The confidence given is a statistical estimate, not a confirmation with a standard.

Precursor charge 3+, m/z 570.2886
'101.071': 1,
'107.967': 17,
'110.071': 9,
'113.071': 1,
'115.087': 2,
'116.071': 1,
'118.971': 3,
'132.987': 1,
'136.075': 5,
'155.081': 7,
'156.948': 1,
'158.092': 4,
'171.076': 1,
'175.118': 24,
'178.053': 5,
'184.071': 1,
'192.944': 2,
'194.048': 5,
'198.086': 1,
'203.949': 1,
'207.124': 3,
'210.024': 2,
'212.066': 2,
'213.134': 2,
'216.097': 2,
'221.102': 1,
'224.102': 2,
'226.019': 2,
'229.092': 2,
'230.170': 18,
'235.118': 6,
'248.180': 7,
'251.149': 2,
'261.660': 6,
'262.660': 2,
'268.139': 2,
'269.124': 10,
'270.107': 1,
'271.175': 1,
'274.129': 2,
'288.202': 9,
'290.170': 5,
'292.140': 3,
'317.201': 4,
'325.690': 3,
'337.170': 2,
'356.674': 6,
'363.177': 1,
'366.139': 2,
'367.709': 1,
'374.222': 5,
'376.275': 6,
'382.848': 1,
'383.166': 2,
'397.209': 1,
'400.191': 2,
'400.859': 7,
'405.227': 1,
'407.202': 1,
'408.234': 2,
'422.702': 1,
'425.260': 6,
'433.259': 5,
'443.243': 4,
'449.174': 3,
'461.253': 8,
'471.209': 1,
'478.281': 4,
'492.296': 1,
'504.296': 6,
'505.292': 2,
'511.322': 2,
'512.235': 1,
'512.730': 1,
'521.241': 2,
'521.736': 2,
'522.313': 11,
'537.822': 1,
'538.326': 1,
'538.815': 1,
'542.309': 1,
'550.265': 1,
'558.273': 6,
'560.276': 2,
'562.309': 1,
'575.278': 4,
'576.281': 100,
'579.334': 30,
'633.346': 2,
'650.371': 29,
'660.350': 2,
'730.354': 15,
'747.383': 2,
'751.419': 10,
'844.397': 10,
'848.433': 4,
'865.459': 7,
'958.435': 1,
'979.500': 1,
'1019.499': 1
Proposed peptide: [+229.1629]-SGSDPGNNTAGPHLR
Confidence: 99%
Modifications: a TMT 6/10/11-plex tag on the N-terminus | Molecular formula: C67[13C]4H114N23[15N]O25 | Error: -3.0 ppm | Explained intensity: 73% | From protein: snRNA-activating protein complex subunit 4 (Snapc4, Q8BP86) | Location: 677-691 | Protein's organism: Mus musculus
Identified fragments: b4+ = 576.281, y5+ = 579.334, y6+ = 650.371, y1+ = 175.118, whole tag = 230.170, b6+ = 730.354, y4+ = 522.313, y7+ = 751.419, internal-PGN = 269.124, b7+ = 844.397, H immonium = 110.071, y2+ = 288.202, b3+ = 461.253, y8+ = 865.459, internal-PG = 155.081, y4++ = 261.660, internal-PH = 235.118, b4-H2O+ = 558.273, y3+ = 425.260, y5++ = 290.170, b2+ = 374.222, a3+ = 433.259, b1+ = 317.201, b3-H2O+ = 443.243, y8-NH3+ = 848.433, y1-NH3+ = 158.092, y6++ = 325.690, internal-GPH = 292.140, internal-PH-CO = 207.124, internal-NN = 229.092, y3-NH3+ = 408.234, y6-NH3+ = 633.346, internal-HL = 251.149, internal-NT = 216.097, y3++ = 213.134, internal-PGNN = 383.166, y2-NH3+ = 271.175, y9+ = 979.500, b8+ = 958.435, y10-NH3+ = 1019.499, y5-NH3+ = 562.309, internal-NT-H2O = 198.086, internal-DPG = 270.107, internal-AGPH = 363.177

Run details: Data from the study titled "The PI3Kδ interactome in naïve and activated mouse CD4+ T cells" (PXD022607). The specimen is from Mus musculus. Recorded for this sample: material: CD4+ T cell blasts; extract: streptavidin affinity purification; mixed: p110δ-AviTag vs control pull-down, unstimulated vs TCR-stimulated. The proteins underwent trypsin digestion. Precursors were fragmented using HCD; instrument: Q Exactive Plus.